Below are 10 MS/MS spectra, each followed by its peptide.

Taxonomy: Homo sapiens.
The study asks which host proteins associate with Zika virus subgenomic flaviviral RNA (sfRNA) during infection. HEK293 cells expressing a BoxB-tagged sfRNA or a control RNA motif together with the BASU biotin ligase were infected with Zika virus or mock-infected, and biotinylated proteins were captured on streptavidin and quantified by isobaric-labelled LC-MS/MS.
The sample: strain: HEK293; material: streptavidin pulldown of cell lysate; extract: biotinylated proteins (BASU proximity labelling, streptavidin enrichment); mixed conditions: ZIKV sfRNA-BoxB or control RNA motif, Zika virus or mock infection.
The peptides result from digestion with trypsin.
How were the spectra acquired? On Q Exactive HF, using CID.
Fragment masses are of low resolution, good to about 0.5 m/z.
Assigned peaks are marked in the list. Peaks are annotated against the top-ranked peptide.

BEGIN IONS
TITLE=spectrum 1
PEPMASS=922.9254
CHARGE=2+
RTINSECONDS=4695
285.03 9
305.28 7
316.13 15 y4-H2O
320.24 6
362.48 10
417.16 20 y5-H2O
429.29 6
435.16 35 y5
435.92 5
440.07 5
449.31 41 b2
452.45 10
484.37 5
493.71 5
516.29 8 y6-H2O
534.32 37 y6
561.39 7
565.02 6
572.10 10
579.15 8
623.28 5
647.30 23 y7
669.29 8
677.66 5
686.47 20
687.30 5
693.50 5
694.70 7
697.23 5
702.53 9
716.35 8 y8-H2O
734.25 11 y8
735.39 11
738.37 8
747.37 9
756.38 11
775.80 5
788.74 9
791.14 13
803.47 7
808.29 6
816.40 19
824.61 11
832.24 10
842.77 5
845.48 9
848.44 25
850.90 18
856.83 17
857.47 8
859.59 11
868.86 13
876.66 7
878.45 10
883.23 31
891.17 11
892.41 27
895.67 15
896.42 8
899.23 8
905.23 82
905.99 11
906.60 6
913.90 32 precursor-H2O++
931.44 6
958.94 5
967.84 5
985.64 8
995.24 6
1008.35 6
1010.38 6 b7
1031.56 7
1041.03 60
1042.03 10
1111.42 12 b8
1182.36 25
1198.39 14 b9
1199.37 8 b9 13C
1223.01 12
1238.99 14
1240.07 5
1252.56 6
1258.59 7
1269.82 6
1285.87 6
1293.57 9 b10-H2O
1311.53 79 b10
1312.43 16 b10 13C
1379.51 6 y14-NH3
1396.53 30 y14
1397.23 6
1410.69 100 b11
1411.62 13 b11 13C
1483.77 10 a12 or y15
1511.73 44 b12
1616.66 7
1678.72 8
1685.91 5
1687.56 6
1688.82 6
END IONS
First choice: (tmtpro)-GSPGSC(cam)C(cam)TSIVTGGSN 99%
Molecular formula: C66[13C]7H122N20[15N]2O29S2
Mass error: -0.1 ppm
Order taken from the database: G1-S2, P3-C7, G13-N16

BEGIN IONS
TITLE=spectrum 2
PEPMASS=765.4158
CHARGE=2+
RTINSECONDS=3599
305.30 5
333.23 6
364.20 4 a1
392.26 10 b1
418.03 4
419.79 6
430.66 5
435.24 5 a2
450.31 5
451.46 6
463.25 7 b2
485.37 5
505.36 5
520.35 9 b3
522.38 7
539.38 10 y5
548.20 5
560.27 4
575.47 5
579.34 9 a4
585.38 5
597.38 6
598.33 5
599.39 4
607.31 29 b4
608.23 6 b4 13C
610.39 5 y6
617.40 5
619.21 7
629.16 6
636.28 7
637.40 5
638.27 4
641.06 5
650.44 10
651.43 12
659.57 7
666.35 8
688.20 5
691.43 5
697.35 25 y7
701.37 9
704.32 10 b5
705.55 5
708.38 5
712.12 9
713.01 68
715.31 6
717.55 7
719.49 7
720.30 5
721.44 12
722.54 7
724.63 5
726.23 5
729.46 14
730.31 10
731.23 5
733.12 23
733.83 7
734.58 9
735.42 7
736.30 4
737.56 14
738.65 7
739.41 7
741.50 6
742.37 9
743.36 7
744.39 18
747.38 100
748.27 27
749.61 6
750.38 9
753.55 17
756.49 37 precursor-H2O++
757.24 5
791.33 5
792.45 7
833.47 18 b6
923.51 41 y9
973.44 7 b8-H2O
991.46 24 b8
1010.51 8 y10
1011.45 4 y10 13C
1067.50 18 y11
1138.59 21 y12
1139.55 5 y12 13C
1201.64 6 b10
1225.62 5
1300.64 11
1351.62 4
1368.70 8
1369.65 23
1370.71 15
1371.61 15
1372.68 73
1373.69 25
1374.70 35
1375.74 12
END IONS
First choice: (tmtpro)-SAGSPESAPLGPR 99%
Molecular formula: C59[13C]7H109N17[15N]2O22
Mass error: +0.0 ppm
Order taken from the database: P9-L10, G11-R13

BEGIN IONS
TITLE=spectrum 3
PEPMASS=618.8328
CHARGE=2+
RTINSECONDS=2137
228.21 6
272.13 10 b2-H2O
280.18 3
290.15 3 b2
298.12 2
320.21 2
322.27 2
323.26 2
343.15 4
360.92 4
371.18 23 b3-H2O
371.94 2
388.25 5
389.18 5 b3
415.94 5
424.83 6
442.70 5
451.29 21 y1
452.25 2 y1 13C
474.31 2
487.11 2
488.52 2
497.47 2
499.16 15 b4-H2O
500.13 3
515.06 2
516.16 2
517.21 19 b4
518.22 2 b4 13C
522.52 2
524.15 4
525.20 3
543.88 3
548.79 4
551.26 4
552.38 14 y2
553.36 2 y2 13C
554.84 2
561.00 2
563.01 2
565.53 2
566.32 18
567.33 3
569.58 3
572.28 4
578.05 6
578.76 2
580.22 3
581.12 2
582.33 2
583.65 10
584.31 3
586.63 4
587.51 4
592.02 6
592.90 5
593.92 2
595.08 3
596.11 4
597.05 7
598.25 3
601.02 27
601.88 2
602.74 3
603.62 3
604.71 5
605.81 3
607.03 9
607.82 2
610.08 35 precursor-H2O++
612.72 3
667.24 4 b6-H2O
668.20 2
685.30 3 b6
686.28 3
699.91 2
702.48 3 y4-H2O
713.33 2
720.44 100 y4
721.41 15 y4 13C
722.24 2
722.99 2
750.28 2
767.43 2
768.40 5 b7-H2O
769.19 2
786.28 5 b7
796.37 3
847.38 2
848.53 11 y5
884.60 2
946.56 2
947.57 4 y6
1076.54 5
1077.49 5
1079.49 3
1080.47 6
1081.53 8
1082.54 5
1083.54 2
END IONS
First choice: EC(cam)VQPATK(tmtpro) 98%
Molecular formula: C46[13C]7H90N12[15N]2O17S
Mass error: +0.5 ppm
Order taken from the database: E1-C2, P5-A6

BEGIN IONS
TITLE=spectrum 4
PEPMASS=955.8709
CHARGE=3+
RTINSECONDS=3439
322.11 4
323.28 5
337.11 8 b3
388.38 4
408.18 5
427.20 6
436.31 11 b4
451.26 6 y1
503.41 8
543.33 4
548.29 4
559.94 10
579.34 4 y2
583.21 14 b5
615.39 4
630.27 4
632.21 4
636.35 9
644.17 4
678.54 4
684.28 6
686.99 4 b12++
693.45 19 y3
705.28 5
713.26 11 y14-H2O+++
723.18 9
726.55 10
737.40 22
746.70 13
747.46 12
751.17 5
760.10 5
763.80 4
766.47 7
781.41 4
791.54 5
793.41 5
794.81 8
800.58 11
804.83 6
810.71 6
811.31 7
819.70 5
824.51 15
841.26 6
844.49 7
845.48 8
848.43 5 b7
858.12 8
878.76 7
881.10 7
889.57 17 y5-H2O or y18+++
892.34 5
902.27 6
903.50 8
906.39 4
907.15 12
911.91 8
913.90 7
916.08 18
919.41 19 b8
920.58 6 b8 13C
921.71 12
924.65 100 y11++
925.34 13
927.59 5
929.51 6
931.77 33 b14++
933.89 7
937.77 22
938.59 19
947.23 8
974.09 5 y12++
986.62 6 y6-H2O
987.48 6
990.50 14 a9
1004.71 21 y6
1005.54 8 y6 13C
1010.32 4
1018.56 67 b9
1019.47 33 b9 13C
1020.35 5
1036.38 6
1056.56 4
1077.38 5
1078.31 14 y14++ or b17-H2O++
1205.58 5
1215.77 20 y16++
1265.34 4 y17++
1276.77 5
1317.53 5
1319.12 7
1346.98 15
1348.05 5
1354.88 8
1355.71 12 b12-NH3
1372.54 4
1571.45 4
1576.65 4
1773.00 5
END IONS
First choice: AQHVFQHAVPQEGK(tmtpro)PITNQK(tmtpro) 99%
Molecular formula: C116[13C]14H207N33[15N]4O35
Mass error: +0.1 ppm
Order taken from the database: A1-H3, Q6-H7, P10-E12, G13-K14, P15-T17

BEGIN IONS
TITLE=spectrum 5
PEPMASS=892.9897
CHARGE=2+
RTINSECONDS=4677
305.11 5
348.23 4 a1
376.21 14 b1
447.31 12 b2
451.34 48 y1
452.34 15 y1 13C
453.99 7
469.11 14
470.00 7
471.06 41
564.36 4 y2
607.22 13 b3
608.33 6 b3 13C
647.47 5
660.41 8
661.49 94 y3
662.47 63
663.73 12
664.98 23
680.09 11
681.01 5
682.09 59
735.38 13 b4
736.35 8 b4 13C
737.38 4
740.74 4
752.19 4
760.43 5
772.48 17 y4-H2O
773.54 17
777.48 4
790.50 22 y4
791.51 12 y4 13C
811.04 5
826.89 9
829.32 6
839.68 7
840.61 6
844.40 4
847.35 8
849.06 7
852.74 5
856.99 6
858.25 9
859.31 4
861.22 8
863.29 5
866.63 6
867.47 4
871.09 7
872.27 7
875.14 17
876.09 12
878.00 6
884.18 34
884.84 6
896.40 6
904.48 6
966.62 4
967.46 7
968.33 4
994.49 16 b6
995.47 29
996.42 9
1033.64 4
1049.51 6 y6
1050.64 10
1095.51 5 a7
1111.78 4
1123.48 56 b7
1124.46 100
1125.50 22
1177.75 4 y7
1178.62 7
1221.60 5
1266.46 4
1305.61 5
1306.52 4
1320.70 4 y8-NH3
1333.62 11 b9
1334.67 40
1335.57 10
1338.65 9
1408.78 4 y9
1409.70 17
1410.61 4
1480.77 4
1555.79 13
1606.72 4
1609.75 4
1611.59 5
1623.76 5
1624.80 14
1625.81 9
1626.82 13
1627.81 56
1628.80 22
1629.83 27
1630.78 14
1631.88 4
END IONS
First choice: (tmtpro)-AAC(cam)QC(cam)VEPIK(tmtpro) via the M+1 peak 98%
Molecular formula: C64[13C]14H132N16[15N]4O22S2
Order taken from the database: C5-V6

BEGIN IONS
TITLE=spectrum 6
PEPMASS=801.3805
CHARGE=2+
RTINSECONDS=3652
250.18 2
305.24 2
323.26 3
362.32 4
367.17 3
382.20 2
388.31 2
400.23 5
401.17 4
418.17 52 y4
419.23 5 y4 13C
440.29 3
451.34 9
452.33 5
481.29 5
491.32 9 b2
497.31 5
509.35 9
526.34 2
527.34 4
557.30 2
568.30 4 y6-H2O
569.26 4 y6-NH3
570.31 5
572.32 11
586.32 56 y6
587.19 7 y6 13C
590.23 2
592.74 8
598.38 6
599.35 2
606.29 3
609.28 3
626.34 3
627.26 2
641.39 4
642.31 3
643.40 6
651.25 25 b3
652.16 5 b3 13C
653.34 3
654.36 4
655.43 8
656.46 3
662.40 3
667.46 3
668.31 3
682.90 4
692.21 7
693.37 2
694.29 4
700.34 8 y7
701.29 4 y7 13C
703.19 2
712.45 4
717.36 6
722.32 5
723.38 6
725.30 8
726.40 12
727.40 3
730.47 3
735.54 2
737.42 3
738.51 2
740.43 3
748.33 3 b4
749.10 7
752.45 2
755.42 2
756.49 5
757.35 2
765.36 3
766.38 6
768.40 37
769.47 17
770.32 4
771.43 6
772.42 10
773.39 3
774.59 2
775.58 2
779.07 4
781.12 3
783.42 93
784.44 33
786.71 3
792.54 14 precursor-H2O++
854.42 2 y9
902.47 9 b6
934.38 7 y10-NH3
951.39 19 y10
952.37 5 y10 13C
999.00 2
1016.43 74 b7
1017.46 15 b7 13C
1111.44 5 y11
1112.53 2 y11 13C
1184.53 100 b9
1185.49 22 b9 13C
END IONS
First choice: (tmtpro)-ADC(cam)PPGNPAPTSN 99%
Molecular formula: C60[13C]7H105N17[15N]2O24S
Mass error: -0.7 ppm
Order taken from the database: A1-D2, P5-G6, P8-A9, P10-N13

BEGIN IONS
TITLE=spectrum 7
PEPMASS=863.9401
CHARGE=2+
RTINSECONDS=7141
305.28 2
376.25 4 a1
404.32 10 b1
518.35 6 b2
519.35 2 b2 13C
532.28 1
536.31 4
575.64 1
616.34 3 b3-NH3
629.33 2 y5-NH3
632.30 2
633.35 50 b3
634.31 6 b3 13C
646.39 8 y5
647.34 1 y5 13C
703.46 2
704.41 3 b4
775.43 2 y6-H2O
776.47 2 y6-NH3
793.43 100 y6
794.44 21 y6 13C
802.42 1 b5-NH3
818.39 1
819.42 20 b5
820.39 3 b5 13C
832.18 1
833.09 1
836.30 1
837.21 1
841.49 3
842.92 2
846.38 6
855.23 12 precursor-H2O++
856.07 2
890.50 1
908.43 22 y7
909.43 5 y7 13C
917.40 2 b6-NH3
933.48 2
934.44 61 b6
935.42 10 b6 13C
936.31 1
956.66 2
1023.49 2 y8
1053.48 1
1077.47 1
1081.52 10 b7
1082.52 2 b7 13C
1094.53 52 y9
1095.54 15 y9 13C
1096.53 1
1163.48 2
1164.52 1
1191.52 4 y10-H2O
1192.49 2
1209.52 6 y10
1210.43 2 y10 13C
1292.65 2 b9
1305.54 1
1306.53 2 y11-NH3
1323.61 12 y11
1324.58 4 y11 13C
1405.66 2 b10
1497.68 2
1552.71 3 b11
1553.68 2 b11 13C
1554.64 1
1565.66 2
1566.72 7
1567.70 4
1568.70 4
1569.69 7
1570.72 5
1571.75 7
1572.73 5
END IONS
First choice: (tmtpro)-VNN(deam)ADDFPNLFR 99%
Molecular formula: C71[13C]7H116N18[15N]2O24
Mass error: +0.6 ppm
Order taken from the database: P8-N9

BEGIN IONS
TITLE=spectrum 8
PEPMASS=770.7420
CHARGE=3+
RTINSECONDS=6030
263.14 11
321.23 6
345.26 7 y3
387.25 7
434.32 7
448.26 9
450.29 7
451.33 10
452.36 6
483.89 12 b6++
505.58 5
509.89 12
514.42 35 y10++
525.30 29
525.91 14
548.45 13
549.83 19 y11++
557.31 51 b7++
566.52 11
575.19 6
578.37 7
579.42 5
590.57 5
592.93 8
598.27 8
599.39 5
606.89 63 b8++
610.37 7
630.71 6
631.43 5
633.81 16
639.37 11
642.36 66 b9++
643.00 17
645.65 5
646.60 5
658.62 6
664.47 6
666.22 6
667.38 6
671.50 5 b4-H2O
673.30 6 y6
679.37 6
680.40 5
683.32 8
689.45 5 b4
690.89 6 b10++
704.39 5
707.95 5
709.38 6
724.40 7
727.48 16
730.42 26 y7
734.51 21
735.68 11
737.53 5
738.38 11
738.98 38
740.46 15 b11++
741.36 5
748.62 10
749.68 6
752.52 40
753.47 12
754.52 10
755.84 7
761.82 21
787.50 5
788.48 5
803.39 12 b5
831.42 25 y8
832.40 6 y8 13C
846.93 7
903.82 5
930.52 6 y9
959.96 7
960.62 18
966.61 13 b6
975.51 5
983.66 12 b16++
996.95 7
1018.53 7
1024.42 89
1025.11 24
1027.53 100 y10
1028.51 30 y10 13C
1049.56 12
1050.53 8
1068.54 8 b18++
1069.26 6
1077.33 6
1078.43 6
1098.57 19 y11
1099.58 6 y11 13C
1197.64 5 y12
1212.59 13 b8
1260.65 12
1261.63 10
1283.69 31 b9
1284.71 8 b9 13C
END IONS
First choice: (tmtpro)-PSSINYM(ox)VAPVTGNDVGIR 99%
Molecular formula: C94[13C]7H165N25[15N]2O32S
Mass error: +1.4 ppm
Order taken from the database: P1-I4, N14-V16, G17-I18

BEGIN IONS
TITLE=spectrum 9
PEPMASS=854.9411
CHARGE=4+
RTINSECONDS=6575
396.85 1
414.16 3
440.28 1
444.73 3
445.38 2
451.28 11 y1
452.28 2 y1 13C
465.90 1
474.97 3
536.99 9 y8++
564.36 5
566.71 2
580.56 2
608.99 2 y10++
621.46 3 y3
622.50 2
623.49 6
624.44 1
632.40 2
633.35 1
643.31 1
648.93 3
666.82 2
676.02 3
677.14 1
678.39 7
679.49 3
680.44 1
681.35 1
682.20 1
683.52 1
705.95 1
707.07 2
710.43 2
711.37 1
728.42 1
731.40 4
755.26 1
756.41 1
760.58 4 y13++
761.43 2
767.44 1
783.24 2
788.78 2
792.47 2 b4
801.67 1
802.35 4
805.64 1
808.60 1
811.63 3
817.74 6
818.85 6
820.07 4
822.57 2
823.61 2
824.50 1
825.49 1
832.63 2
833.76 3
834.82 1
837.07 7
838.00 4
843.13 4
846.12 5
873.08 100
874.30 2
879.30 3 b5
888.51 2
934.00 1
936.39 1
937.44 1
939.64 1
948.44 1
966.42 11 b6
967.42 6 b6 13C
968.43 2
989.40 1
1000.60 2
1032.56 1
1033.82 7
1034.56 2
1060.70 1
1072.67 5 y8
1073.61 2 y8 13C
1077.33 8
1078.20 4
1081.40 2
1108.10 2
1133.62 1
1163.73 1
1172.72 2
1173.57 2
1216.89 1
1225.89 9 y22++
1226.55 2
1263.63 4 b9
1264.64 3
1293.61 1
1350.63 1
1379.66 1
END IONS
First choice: (tmtpro)-MQNNSSPSISPNTSFTSDGSPSPLGGIK(tmtpro) via the M+1 peak 98%
Molecular formula: C133[13C]14H237N35[15N]4O51S
Order taken from the database: M1-N4, P7-I9, S10-F15, T16-D18, G19-S20, P21-G25, G26-I27

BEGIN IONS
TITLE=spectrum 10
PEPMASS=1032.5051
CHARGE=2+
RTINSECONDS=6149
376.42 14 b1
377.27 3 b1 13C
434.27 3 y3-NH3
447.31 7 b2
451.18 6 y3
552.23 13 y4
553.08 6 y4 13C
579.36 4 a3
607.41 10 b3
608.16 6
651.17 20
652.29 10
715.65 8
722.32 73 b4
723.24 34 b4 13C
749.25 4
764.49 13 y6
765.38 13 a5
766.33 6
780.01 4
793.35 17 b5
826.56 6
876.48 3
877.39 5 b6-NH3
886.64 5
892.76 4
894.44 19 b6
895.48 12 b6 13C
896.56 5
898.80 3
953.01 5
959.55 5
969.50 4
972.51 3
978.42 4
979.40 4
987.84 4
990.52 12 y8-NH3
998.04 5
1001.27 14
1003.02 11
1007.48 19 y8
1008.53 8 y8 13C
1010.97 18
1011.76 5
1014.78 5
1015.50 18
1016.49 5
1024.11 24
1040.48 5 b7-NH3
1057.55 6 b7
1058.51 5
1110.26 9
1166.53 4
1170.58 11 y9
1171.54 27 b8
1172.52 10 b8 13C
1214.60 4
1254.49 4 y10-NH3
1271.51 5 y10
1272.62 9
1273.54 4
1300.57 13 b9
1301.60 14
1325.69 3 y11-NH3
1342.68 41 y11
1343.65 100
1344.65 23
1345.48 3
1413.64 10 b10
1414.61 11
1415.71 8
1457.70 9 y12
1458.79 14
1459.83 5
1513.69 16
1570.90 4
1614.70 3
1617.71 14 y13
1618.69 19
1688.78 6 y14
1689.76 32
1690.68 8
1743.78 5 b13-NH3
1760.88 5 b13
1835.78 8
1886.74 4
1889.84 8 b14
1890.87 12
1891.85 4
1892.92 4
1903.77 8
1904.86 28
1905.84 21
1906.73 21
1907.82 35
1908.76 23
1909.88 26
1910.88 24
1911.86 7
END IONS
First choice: (tmtpro)-AAC(cam)DATYNEIVTFER 99%
Molecular formula: C83[13C]7H139N21[15N]2O30S
Mass error: +0.1 ppm
Order taken from the database: none